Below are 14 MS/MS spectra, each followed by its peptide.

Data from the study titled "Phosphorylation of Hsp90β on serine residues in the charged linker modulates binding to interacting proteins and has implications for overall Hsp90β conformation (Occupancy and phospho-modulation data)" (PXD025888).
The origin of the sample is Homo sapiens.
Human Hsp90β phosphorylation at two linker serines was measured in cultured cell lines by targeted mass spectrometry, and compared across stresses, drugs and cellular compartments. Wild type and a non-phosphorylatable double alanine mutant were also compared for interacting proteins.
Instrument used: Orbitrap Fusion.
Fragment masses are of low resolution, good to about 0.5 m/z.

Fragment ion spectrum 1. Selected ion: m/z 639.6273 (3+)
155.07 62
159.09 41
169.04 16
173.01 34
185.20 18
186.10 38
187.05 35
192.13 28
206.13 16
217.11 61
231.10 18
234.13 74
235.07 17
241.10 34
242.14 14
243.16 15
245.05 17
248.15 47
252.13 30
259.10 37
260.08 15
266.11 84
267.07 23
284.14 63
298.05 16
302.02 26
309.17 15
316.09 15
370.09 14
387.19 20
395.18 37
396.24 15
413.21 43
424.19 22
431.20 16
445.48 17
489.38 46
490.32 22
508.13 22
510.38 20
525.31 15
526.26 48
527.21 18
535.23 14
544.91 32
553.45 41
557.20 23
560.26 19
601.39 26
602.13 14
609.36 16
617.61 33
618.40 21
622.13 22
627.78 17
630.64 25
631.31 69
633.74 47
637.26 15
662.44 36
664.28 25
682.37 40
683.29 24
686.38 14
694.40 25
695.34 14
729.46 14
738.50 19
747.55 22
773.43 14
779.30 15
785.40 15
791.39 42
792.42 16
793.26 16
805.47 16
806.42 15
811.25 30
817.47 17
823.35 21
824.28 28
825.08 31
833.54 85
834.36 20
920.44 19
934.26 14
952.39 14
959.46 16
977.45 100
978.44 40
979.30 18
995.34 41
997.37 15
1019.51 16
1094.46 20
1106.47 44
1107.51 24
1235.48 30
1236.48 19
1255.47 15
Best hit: DK(+8.01)GDEEEEGEEK(+8.01)LEEK(+8.01)
Posterior probability: 99%
Next best: none
Species: Homo sapiens
Peak labels:
* 155.07 = y1
* 284.14 = y2
* 413.21 = y3
* 526.26 = y4
* 662.44 = y5
* 791.39 = y6
* 920.44 = y7
* 977.45 = y8
* 489.38 = y8^2+
* 1106.47 = y9
* 1235.48 = y10
* 747.55 = y12^2+
* 833.54 = y14^2+
* 252.13 = b2
* 309.17 = b3
* 424.19 = b4
* 811.25 = b7
* 997.37 = b9
* 1255.47 = b11
* 817.47 = b14^2+
* 773.43 = y6-18
* 234.13 = b2-18
* 535.23 = b5-18
* 664.28 = b6-18
* 633.74 = precursor-18^3+
* 527.21 = y4 M+1
* 792.42 = y6 M+1
* 978.44 = y8 M+1
* 1107.51 = y9 M+1
* 1236.48 = y10 M+1

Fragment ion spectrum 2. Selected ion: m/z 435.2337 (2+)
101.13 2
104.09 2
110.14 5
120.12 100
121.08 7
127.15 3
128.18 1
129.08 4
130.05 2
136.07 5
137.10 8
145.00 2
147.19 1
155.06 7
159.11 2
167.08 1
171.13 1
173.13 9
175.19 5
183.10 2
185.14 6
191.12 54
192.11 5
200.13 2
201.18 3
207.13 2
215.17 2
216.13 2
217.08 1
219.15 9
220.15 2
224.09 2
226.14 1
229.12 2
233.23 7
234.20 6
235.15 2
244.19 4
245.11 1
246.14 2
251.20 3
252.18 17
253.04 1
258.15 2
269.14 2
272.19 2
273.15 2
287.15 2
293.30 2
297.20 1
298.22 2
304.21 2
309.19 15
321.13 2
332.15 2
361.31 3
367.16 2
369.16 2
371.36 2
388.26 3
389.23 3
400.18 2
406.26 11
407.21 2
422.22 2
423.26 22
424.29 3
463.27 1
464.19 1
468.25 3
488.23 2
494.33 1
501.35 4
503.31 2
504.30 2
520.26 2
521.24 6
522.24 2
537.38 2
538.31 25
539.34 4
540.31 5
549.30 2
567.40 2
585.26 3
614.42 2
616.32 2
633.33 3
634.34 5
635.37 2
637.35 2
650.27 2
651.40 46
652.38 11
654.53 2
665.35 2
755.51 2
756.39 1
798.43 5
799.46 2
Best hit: AFLDNGPK(+8.01)
Posterior probability: 99%
Next best: none
Species: Homo sapiens
Peak labels:
* 155.06 = y1
* 252.18 = y2
* 309.19 = y3
* 423.26 = y4
* 538.31 = y5
* 651.40 = y6
* 798.43 = y7
* 219.15 = b2
* 137.10 = y1-18
* 406.26 = y4-17
* 521.24 = y5-17
* 633.33 = y6-18
* 634.34 = y6-17
* 201.18 = b2-18
* 191.12 = a2
* 120.12 = imm(F)
* 407.21 = y4-17 M+1
* 424.29 = y4 M+1
* 522.24 = y5-17 M+1
* 539.34 = y5 M+1
* 635.37 = y6-17 M+1
* 652.38 = y6 M+1
* 799.46 = y7 M+1

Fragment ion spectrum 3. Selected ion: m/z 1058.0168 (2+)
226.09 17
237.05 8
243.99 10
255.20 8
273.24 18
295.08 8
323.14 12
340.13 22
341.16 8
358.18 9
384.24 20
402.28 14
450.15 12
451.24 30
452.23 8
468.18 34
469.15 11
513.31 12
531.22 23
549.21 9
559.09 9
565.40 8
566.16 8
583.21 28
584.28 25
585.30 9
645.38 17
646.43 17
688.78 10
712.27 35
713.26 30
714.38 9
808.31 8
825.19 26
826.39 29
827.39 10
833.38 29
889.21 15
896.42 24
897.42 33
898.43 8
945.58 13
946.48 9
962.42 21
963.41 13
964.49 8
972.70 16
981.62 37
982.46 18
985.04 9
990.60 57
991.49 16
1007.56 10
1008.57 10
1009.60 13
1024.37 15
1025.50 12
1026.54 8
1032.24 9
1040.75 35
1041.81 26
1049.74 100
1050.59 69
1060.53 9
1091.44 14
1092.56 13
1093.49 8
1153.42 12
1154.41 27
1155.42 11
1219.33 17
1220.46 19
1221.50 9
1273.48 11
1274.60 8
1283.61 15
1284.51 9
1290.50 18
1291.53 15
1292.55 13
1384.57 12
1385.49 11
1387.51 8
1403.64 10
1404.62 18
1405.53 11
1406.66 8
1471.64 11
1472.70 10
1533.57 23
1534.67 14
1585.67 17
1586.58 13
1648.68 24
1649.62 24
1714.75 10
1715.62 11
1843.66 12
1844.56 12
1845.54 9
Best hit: K(+8.01)K(+8.01)EENSTEEQALEDQNAK(+8.01)
Posterior probability: 99%
Next best: none
Species: Homo sapiens
Peak labels:
* 226.09 = y2
* 340.13 = y3
* 468.18 = y4
* 583.21 = y5
* 712.27 = y6
* 896.42 = y8
* 1024.37 = y9
* 1153.42 = y10
* 273.24 = b2
* 402.28 = b3
* 531.22 = b4
* 645.38 = b5
* 833.38 = b7
* 962.42 = b8
* 1091.44 = b9
* 1290.50 = b11
* 1403.64 = b12
* 323.14 = y3-17
* 450.15 = y4-18
* 565.40 = y5-18
* 566.16 = y5-17
* 808.31 = y7-17
* 255.20 = b2-18
* 384.24 = b3-18
* 513.31 = b4-18
* 1273.48 = b11-17
* 469.15 = y4 M+1
* 963.41 = b8 M+1
* 1025.50 = y9 M+1
* 1274.60 = b11-17 M+1
* 1291.53 = b11 M+1

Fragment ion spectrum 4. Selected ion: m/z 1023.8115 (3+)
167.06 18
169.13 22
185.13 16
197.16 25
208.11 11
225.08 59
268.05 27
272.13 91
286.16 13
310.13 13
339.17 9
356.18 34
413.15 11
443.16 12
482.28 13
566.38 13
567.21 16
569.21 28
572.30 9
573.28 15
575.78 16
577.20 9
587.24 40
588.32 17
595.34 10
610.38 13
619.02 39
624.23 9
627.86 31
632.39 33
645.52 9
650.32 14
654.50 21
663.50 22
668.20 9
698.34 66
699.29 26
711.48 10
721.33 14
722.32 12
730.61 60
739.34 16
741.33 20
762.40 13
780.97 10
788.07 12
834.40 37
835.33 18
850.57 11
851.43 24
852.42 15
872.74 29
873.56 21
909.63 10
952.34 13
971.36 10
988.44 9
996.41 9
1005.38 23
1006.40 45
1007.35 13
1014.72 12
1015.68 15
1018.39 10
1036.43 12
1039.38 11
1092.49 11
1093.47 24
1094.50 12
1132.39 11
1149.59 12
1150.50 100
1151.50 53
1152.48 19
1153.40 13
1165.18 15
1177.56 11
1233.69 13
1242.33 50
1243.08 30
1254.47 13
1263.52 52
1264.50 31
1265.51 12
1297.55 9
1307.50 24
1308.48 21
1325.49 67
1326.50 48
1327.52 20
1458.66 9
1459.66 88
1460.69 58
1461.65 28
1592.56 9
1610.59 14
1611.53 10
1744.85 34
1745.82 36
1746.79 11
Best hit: SHMSGSPGPGGSNTAPSTPVIGGSDK(+8.01)PGMEEK(+8.01)
Posterior probability: 99%
Next best: none
Species: Homo sapiens
Peak labels:
* 413.15 = y3
* 698.34 = y6
* 834.40 = y7
* 1036.43 = y9
* 1093.47 = y10
* 1150.50 = y11
* 575.78 = y11^2+
* 632.39 = y12^2+
* 1459.66 = y14
* 730.61 = y14^2+
* 780.97 = y15^2+
* 1744.85 = y17
* 1165.18 = y24^2+
* 1242.33 = y26^2+
* 225.08 = b2
* 356.18 = b3
* 443.16 = b4
* 587.24 = b6
* 741.33 = b8
* 952.34 = b11
* 1039.38 = b12
* 577.20 = b13^2+
* 1254.47 = b14
* 627.86 = b14^2+
* 1325.49 = b15
* 663.50 = b15^2+
* 1610.59 = b18
* 569.21 = b6-18
* 1307.50 = b15-18
* 1177.56 = b26-18^2+
* 197.16 = a2
* 1297.55 = a15
* 1263.52 = y12 or b28^2+
* 588.32 = b6 M+1
* 699.29 = y6 M+1
* 835.33 = y7 M+1
* 1094.50 = y10 M+1
* 1151.50 = y11 M+1
* 1326.50 = b15 M+1
* 1460.69 = y14 M+1
* 1611.53 = b18 M+1
* 1745.82 = y17 M+1

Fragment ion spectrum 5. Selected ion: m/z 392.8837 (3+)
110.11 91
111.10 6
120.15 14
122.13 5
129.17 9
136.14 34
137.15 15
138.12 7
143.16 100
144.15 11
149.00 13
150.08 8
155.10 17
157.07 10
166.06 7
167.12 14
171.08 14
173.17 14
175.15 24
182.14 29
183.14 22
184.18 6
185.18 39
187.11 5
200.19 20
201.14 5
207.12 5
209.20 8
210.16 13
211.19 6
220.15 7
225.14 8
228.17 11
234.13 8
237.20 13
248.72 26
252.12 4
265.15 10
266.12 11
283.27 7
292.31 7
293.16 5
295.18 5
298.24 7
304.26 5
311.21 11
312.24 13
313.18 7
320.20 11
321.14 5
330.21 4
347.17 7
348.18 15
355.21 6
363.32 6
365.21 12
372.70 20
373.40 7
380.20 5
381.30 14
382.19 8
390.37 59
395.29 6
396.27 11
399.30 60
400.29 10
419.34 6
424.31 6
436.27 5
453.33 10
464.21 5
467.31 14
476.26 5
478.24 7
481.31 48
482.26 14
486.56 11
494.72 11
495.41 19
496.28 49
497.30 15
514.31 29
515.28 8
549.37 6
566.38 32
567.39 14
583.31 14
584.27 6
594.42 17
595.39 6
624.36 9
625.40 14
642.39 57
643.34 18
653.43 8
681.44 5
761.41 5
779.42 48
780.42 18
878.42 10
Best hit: AVQVHQDTLR(+10.01)
Posterior probability: 99%
Next best: none
Peak labels:
* 185.18 = y1
* 298.24 = y2
* 399.30 = y3
* 514.31 = y4
* 642.39 = y5
* 779.42 = y6
* 390.37 = y6^2+
* 878.42 = y7
* 171.08 = b2
* 167.12 = y1-18
* 625.40 = y5-17
* 143.16 = a2
* 496.28 = y4-18 or b9^2+
* 110.11 = imm(H)
* 400.29 = y3 M+1
* 515.28 = y4 M+1
* 643.34 = y5 M+1
* 780.42 = y6 M+1

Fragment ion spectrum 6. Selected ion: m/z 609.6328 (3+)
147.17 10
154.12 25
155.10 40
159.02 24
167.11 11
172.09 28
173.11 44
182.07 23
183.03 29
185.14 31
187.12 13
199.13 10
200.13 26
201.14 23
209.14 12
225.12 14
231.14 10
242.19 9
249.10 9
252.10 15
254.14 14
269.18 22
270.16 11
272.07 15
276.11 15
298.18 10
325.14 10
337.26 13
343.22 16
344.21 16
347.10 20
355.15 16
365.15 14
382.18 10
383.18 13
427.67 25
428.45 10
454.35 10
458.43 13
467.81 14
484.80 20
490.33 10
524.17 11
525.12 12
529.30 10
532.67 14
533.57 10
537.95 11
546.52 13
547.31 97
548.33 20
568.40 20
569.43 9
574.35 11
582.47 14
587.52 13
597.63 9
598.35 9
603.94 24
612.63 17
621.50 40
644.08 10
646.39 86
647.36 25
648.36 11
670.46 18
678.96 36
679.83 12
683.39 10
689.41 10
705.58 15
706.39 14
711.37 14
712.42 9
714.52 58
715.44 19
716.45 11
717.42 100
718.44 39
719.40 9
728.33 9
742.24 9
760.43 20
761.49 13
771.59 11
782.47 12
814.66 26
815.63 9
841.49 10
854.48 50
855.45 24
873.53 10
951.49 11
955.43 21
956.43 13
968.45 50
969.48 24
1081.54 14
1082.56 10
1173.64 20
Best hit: QASLADC(+57.02)LNHAVGFASR(+10.01)
Posterior probability: 99%
Next best: none
Species: Homo sapiens
Peak labels:
* 185.14 = y1
* 343.22 = y3
* 490.33 = y4
* 547.31 = y5
* 646.39 = y6
* 717.42 = y7
* 854.48 = y8
* 427.67 = y8^2+
* 968.45 = y9
* 484.80 = y9^2+
* 1081.54 = y10
* 621.50 = y11^2+
* 678.96 = y12^2+
* 714.52 = y13^2+
* 814.66 = y15^2+
* 200.13 = b2
* 167.11 = y1-18
* 254.14 = y2-18
* 529.30 = y5-18
* 269.18 = b3-18
* 383.18 = b4-17
* 728.33 = b7-18
* 955.43 = b9-18
* 172.09 = a2 or y3^2+
* 548.33 = y5 M+1
* 647.36 = y6 M+1
* 718.44 = y7 M+1
* 855.45 = y8 M+1
* 956.43 = b9-18 M+1
* 969.48 = y9 M+1
* 1082.56 = y10 M+1

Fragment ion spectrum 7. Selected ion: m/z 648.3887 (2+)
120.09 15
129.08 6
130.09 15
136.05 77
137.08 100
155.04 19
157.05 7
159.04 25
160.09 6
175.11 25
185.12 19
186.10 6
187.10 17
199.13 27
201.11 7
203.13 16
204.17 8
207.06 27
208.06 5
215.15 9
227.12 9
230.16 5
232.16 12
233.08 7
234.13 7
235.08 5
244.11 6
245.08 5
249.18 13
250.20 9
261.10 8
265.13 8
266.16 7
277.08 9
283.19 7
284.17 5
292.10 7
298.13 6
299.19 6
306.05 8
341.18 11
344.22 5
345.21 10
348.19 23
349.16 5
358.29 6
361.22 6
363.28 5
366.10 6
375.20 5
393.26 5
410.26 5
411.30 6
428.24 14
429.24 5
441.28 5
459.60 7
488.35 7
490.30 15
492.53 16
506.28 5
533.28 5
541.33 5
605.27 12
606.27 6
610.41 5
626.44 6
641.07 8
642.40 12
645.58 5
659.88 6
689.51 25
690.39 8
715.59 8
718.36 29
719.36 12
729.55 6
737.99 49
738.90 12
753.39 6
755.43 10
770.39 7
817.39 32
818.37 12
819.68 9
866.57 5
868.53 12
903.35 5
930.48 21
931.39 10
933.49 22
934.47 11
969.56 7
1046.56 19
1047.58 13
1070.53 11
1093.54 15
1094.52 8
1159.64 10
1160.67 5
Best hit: K(+8.01)LIYQTLSWK(+8.01)
Posterior probability: 99%
Next best: none
Species: Homo sapiens
Peak labels:
* 155.04 = y1
* 341.18 = y2
* 428.24 = y3
* 541.33 = y4
* 642.40 = y5
* 770.39 = y6
* 933.49 = y7
* 1046.56 = y8
* 1159.64 = y9
* 363.28 = b3
* 755.43 = b6
* 868.53 = b7
* 137.08 = y1-18
* 410.26 = y3-18
* 411.30 = y3-17
* 753.39 = y6-17
* 232.16 = b2-18
* 345.21 = b3-18
* 626.44 = a5
* 136.05 = imm(Y)
* 159.04 = imm(W)
* 429.24 = y3 M+1
* 934.47 = y7 M+1
* 1047.58 = y8 M+1
* 1160.67 = y9 M+1

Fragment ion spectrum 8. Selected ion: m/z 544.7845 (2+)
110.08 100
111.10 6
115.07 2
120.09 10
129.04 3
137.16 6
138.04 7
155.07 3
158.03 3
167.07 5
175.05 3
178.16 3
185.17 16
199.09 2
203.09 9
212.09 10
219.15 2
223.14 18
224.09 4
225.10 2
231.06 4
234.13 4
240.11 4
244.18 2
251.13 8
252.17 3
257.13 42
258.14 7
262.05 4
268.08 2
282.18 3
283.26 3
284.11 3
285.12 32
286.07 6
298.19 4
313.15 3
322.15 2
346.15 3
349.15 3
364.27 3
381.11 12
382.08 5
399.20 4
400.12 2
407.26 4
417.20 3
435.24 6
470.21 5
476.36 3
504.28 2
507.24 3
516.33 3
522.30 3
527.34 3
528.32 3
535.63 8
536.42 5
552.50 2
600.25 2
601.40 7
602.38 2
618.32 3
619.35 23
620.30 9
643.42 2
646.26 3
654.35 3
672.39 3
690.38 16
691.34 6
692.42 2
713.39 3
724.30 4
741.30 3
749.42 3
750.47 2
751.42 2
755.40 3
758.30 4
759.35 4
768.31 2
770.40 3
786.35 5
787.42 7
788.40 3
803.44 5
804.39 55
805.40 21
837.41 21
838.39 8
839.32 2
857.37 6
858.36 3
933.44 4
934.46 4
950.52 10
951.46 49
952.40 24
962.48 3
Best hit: HFNAPSHIR(+10.01)
Posterior probability: 99%
Next best: none
Species: Homo sapiens
Peak labels:
* 185.17 = y1
* 298.19 = y2
* 435.24 = y3
* 522.30 = y4
* 619.35 = y5
* 690.38 = y6
* 804.39 = y7
* 951.46 = y8
* 285.12 = b2
* 399.20 = b3
* 470.21 = b4
* 654.35 = b6
* 167.07 = y1-18
* 417.20 = y3-18
* 504.28 = y4-18
* 672.39 = y6-18
* 787.42 = y7-17
* 933.44 = y8-18
* 381.11 = b3-18
* 257.13 = a2
* 120.09 = imm(F)
* 620.30 = y5 M+1
* 691.34 = y6 M+1
* 788.40 = y7-17 M+1
* 805.40 = y7 M+1
* 952.40 = y8 M+1

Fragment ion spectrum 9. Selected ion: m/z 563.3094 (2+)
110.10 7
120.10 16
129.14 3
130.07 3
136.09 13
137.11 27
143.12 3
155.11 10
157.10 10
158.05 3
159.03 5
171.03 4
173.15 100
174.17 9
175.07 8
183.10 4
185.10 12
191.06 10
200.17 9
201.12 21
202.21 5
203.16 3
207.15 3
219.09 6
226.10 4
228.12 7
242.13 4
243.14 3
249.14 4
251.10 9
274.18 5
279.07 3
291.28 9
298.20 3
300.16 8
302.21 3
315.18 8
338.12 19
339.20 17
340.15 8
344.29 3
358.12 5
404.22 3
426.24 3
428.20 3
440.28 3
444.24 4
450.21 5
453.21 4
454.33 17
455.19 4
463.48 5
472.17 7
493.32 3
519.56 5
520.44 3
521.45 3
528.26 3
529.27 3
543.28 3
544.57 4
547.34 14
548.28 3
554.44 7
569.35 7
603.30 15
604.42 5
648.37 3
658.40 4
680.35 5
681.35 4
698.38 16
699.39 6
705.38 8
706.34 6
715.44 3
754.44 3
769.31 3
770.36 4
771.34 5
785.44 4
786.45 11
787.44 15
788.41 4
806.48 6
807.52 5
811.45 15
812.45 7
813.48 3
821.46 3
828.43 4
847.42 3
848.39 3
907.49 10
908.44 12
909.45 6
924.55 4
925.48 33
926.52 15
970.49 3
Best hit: SLNLEDYK(+8.01)K(+8.01)
Posterior probability: 99%
Next best: none
Species: Homo sapiens
Peak labels:
* 155.11 = y1
* 291.28 = y2
* 454.33 = y3
* 569.35 = y4
* 698.38 = y5
* 811.45 = y6
* 925.48 = y7
* 201.12 = b2
* 315.18 = b3
* 428.20 = b4
* 137.11 = y1-18
* 274.18 = y2-17
* 680.35 = y5-18
* 907.49 = y7-18
* 908.44 = y7-17
* 183.10 = b2-18
* 298.20 = b3-17
* 173.15 = a2
* 136.09 = imm(Y)
* 455.19 = y3 M+1
* 699.39 = y5 M+1
* 812.45 = y6 M+1
* 909.45 = y7-17 M+1
* 926.52 = y7 M+1

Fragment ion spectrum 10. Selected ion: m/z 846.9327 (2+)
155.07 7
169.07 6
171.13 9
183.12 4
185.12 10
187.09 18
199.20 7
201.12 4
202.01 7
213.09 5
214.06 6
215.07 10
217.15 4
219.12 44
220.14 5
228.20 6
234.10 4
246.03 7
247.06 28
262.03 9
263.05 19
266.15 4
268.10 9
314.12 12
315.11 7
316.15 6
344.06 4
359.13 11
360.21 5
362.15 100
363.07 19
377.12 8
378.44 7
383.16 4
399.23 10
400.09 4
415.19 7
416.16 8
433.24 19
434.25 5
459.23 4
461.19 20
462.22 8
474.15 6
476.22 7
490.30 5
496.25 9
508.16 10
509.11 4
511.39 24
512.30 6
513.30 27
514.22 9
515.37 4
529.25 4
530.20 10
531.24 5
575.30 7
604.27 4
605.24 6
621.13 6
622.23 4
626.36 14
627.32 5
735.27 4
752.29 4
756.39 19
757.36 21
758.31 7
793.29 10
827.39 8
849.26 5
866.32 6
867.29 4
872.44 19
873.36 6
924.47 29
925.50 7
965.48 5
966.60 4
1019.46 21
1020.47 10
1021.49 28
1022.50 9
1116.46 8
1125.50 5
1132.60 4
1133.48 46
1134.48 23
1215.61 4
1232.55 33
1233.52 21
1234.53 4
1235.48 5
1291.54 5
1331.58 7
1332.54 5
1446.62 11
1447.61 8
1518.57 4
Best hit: VFDVVNFDMINMLK(+8.01)
Posterior probability: 99%
Next best: none
Species: Homo sapiens
Peak labels:
* 155.07 = y1
* 268.10 = y2
* 399.23 = y3
* 513.30 = y4
* 626.36 = y5
* 757.36 = y6
* 872.44 = y7
* 1019.46 = y8
* 1133.48 = y9
* 1232.55 = y10
* 1331.58 = y11
* 1446.62 = y12
* 247.06 = b2
* 362.15 = b3
* 461.19 = b4
* 496.25 = y4-17
* 1116.46 = y9-17
* 1215.61 = y10-17
* 344.06 = b3-18
* 219.12 = a2
* 433.24 = a4
* 363.07 = b3 M+1
* 462.22 = b4 M+1
* 514.22 = y4 M+1
* 627.32 = y5 M+1
* 758.31 = y6 M+1
* 873.36 = y7 M+1
* 1020.47 = y8 M+1
* 1134.48 = y9 M+1
* 1233.52 = y10 M+1
* 1332.54 = y11 M+1
* 1447.61 = y12 M+1

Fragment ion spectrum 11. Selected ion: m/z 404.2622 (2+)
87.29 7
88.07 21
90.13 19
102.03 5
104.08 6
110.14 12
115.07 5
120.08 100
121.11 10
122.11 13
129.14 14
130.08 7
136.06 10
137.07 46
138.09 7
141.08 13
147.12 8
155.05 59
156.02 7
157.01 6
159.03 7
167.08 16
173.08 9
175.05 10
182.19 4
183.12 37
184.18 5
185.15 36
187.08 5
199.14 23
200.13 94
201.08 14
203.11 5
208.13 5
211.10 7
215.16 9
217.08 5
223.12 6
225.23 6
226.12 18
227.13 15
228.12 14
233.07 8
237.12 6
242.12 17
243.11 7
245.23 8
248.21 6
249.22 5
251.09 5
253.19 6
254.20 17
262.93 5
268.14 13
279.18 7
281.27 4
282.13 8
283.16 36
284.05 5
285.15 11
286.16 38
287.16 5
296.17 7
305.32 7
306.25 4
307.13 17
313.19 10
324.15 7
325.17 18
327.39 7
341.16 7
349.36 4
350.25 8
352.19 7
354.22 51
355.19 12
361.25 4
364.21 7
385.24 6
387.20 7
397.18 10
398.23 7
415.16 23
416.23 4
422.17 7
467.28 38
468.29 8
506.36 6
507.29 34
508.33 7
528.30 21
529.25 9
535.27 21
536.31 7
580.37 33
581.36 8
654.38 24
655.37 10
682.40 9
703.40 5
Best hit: NLLLAGAK(+8.01)
Posterior probability: 99%
Next best: none
Species: Homo sapiens
Peak labels:
* 155.05 = y1
* 226.12 = y2
* 283.16 = y3
* 354.22 = y4
* 467.28 = y5
* 580.37 = y6
* 228.12 = b2
* 341.16 = b3
* 137.07 = y1-18
* 208.13 = y2-18
* 211.10 = b2-17
* 324.15 = b3-17
* 507.29 = b5-18
* 200.13 = a2
* 313.19 = a3
* 355.19 = y4 M+1
* 468.29 = y5 M+1
* 581.36 = y6 M+1

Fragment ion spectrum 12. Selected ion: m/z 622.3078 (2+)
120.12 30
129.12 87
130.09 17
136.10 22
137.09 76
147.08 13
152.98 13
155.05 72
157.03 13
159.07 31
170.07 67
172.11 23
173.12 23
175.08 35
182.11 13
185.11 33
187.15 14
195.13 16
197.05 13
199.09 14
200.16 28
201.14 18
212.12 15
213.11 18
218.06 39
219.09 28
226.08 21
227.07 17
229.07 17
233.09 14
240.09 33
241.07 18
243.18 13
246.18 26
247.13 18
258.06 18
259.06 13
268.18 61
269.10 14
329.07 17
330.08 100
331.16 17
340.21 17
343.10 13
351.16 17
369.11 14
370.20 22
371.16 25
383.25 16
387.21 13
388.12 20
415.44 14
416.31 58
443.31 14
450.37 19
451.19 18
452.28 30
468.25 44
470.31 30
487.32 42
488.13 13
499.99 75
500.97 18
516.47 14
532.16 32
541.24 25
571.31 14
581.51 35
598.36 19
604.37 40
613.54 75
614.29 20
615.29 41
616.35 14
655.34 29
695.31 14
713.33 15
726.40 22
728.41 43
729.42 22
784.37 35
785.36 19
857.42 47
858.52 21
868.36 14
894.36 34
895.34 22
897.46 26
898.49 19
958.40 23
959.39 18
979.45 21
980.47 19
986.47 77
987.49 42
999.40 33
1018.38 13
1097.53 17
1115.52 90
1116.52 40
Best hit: QAM(+15.99)LENASDIK(+8.01)
Posterior probability: 99%
Next best: none
Species: Homo sapiens
Peak labels:
* 155.05 = y1
* 268.18 = y2
* 383.25 = y3
* 470.31 = y4
* 541.24 = y5
* 655.34 = y6
* 784.37 = y7
* 897.46 = y8
* 1115.52 = y10
* 200.16 = b2
* 137.09 = y1-18
* 452.28 = y4-18
* 1097.53 = y10-18
* 182.11 = b2-18
* 329.07 = b3-18
* 330.08 = b3-17
* 443.31 = b4-17
* 571.31 = b5-18
* 958.40 = b9-18
* 172.11 = a2
* 613.54 = precursor-18^2+
* 785.36 = y7 M+1
* 1116.52 = y10 M+1

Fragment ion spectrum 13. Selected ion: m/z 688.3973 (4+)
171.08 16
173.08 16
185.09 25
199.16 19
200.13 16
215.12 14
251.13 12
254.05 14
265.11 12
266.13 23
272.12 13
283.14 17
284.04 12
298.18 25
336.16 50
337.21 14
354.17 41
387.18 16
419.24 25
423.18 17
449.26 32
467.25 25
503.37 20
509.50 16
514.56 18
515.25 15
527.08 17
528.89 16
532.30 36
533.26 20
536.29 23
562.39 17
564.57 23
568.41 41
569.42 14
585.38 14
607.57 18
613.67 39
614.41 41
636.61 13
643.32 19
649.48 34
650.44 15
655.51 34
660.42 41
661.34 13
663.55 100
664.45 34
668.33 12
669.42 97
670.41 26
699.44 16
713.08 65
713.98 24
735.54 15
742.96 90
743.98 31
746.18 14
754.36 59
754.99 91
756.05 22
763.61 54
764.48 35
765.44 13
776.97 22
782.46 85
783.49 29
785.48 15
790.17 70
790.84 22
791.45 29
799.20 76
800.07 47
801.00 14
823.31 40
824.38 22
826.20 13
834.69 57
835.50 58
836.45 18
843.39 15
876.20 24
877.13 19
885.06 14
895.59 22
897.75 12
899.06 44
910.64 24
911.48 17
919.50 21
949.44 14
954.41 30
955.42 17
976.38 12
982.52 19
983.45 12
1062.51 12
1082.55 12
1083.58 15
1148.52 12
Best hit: VVHLLNDQHLGVVTAATSLITTLAQK(+8.01)
Posterior probability: 99%
Next best: none
Species: Homo sapiens
Peak labels:
* 283.14 = y2
* 354.17 = y3
* 467.25 = y4
* 568.41 = y5
* 669.42 = y6
* 782.46 = y7
* 895.59 = y8
* 982.52 = y9
* 1083.58 = y10
* 199.16 = b2
* 336.16 = b3
* 449.26 = b4
* 562.39 = b5
* 919.50 = b8
* 528.89 = b9^2+
* 585.38 = b10^2+
* 713.08 = b13^2+
* 763.61 = b14^2+
* 799.20 = b15^2+
* 834.69 = b16^2+
* 885.06 = b17^2+
* 265.11 = y2-18
* 266.13 = y2-17
* 171.08 = a2
* 791.45 = b7 or y16^2+
* 569.42 = y5 M+1
* 670.41 = y6 M+1
* 783.49 = y7 M+1
* 983.45 = y9 M+1

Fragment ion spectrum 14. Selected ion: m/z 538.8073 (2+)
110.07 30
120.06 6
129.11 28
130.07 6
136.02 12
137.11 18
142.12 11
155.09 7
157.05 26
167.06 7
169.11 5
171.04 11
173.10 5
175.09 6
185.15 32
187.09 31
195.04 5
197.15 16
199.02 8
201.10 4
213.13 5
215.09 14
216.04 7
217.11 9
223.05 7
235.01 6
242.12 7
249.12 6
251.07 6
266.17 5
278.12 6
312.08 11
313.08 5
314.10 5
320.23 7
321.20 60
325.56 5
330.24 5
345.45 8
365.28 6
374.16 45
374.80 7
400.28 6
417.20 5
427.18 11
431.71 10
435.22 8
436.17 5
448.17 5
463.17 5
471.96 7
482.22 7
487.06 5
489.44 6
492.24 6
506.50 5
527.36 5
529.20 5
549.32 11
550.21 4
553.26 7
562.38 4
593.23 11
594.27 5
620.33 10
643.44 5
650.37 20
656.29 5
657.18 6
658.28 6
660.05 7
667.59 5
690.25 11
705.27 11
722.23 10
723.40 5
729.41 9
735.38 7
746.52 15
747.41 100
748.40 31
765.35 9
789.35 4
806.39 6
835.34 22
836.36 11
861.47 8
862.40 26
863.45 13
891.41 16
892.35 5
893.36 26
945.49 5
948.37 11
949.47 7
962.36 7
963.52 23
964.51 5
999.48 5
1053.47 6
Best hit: ITDPTIDK(+8.01)R(+10.01)
Posterior probability: 99%
Next best: none
Species: Homo sapiens
Peak labels:
* 185.15 = y1
* 321.20 = y2
* 549.32 = y4
* 650.37 = y5
* 747.41 = y6
* 374.16 = y6^2+
* 862.40 = y7
* 431.71 = y7^2+
* 963.52 = y8
* 215.09 = b2
* 330.24 = b3
* 427.18 = b4
* 167.06 = y1-18
* 729.41 = y6-18
* 945.49 = y8-18
* 197.15 = b2-18
* 312.08 = b3-18
* 187.09 = a2
* 550.21 = y4 M+1
* 748.40 = y6 M+1
* 863.45 = y7 M+1
* 964.51 = y8 M+1